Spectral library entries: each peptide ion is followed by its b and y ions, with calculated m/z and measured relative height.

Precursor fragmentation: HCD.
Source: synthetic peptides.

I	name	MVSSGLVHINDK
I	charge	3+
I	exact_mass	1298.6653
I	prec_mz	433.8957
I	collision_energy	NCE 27
mz  Relative  ion
147.113  9  y1
231.116  20  b2
262.140  7  y2
313.666  7  y5++
318.148  2  b3
363.201  6  y6++
376.183  16  y3
419.743  4  y7++
448.253  23  y8++
489.267  17  y4
491.769  25  y9++
535.285  100  y10++
584.820  20  y11++
626.326  42  y5
725.394  30  y6
838.478  4  y7
895.500  15  y8
982.532  7  y9
1069.564  4  y10
$$$$

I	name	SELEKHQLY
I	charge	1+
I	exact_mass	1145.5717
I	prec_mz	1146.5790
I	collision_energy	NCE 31
mz  Relative  ion
182.081  9  y1
217.082  25  b2
330.166  23  b3
423.224  7  y3
459.209  27  b4
560.283  98  y4
587.304  11  b5
688.378  34  y5
724.362  16  b6
817.420  11  y6
852.421  100  b7
930.504  11  y7
965.505  75  b8
$$$$

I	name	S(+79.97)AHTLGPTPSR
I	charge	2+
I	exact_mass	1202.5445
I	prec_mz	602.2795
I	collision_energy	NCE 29
mz  Relative  ion
175.119  14  y1
262.151  3  y2
359.204  26  y3
376.102  12  b3
477.149  10  b4
483.262  34  y9++
518.780  6  y10++
557.304  32  y5
614.326  94  y6
647.255  6  b6
727.410  52  y7
828.457  100  y8
1029.440  4  b10
$$$$

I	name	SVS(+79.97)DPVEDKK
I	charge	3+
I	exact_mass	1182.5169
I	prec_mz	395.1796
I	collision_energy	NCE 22
mz  Relative  ion
138.108  10  y2++
147.113  15  y1
187.108  41  b2
195.621  3  y3++
260.142  2  y4++
275.208  28  y2
309.676  1  y5++
354.106  3  b3
358.203  100  y6++
390.235  12  y3
415.716  8  y7++
469.133  19  b4
499.216  40  y8++
519.277  79  y4
566.186  16  b5
618.346  9  y5
665.254  2  b6
715.398  15  y6
$$$$

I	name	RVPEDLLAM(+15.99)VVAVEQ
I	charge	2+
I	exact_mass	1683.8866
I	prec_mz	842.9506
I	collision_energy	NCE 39
mz  Relative  ion
147.076  80  y1
256.177  18  b2
276.119  26  y2
375.187  5  y3
412.237  61  b7++
446.225  4  y4
447.756  100  b8++
482.272  12  b4
521.273  81  b9++
570.808  16  b10++
597.299  85  b5
620.342  2  b11++
710.383  56  b6
823.467  55  b7
894.504  84  b8
1041.540  88  b9
1140.608  35  b10
1239.677  7  b11
1310.714  16  b12
1409.782  4  b13
1538.825  1  b14
$$$$

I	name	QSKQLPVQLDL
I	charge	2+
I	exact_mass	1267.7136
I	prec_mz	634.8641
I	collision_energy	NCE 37
mz  Relative  ion
132.102  45  y1
216.098  13  b2
247.129  100  y2
293.171  3  b5++
341.698  28  b6++
344.193  22  b3
360.213  13  y3
391.232  23  b7++
472.251  33  b4
488.271  12  y4
569.317  38  b10++
585.336  72  b5
682.388  10  b6
684.393  25  y6
781.457  58  b7
909.515  19  b8
$$$$

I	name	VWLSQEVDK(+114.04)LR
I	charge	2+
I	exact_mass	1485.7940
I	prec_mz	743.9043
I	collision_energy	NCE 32
mz  Relative  ion
175.119  10  y1
286.155  78  b2
288.203  5  y2
399.239  9  b3
486.271  2  b4
530.341  15  y3
544.788  4  y8++
601.330  4  y9++
645.368  19  y4
694.370  2  y10++
744.436  41  y5
873.479  31  y6
1001.537  22  y7
1088.569  100  y8
1201.654  68  y9
$$$$

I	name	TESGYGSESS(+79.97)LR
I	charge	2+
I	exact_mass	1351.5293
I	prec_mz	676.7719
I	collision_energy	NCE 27
mz  Relative  ion
175.119  19  y1
231.098  100  b2
288.203  16  y2
318.130  21  b3
375.151  14  b4
455.201  5  y3
489.700  11  y8++
518.211  8  y9++
538.214  12  b5
542.233  25  y4
561.727  15  y10++
671.276  11  y5
758.308  21  y6
815.329  88  y7
978.393  20  y8
1035.414  33  y9
1122.446  96  y10
$$$$

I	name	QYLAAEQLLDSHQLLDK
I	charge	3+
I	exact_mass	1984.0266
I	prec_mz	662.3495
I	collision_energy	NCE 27
mz  Relative  ion
147.113  7  y1
262.140  10  y2
292.129  9  b2
375.224  7  y3
405.213  7  b3
420.732  8  y7++
478.246  7  y8++
488.308  5  y4
534.788  9  y9++
591.330  11  y10++
616.366  4  y5
655.359  15  y11++
676.330  3  b6
719.880  37  y12++
753.425  4  y6
755.399  85  y13++
790.918  100  y14++
840.457  11  y7
847.460  56  y15++
928.991  9  y16++
955.484  23  y8
1068.568  21  y9
1181.652  9  y10
1309.711  1  y11
$$$$

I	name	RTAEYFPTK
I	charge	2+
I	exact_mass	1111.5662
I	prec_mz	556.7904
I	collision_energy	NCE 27
mz  Relative  ion
147.113  21  y1
248.160  5  y2
345.213  49  y3
384.687  4  b6++
433.214  3  b7++
458.236  9  b4
483.738  3  b8++
492.282  6  y4
621.299  19  b5
655.345  4  y5
768.367  100  b6
865.420  7  b7
966.468  21  b8
$$$$

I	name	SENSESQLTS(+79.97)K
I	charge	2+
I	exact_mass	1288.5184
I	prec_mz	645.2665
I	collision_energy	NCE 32
mz  Relative  ion
147.113  9  y1
217.082  100  b2
314.111  15  y2
331.125  21  b3
415.159  11  y3
418.157  10  b4
528.243  11  y4
547.199  5  b5
743.333  47  y6
872.376  11  y7
959.408  23  y8
1073.451  30  y9
$$$$

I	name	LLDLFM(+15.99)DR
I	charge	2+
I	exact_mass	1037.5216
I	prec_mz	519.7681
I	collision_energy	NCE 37
mz  Relative  ion
175.119  31  y1
227.175  33  b2
290.146  6  y2
342.202  35  b3
437.181  12  y3
584.250  37  y4
697.334  35  y5
812.361  100  y6
925.445  20  y7
$$$$

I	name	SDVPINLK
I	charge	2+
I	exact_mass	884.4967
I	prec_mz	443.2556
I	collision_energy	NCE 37
mz  Relative  ion
147.113  19  y1
203.066  66  b2
260.197  18  y2
292.692  29  y5++
302.135  2  b3
374.240  68  y3
487.324  27  y4
584.377  100  y5
683.445  8  y6
$$$$

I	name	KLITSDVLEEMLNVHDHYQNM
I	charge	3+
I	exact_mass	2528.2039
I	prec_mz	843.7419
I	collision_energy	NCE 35
mz  Relative  ion
150.058  50  y1
242.186  58  b2
264.101  75  y2
355.270  92  b3
379.226  4  b7++
392.160  21  y3
435.768  12  b8++
456.318  25  b4
472.688  8  y7++
500.290  21  b9++
543.350  8  b5
555.223  8  y4
564.811  29  b10++
635.785  8  y10++
658.377  50  b6
692.282  38  y5
757.445  100  b7
765.827  4  y12++
793.429  4  b14++
807.309  25  y6
861.958  8  b15++
870.529  63  b8
919.472  25  b16++
944.368  50  y7
988.001  25  b17++
999.572  54  b9
1043.436  17  y8
1069.533  12  b18++
1128.615  67  b10
1133.562  8  b19++
1157.479  38  y9
1259.655  25  b11
1270.563  21  y10
1372.739  4  b12
1401.604  8  y11
$$$$